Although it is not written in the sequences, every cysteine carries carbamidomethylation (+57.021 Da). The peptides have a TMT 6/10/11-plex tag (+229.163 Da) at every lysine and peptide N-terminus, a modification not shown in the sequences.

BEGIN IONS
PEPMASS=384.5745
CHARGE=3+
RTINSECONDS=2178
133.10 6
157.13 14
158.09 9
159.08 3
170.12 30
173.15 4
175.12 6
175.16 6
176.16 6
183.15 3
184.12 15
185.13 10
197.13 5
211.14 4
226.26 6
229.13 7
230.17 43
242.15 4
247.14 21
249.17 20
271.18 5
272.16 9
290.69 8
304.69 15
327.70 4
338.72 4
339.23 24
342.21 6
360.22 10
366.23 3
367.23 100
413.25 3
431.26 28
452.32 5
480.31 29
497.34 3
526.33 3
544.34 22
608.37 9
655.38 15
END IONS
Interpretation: not identified
Neutral mass: 1150.702 Da

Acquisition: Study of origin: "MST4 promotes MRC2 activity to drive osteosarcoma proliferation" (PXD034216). Sample: Homo sapiens. The sample: strain: SaOS-2; material: osteosarcoma cells; tmt mix: MST4 overexpression and empty vector control, three replicates each. The protease used was trypsin. Spectra were recorded on Orbitrap Fusion using HCD fragmentation.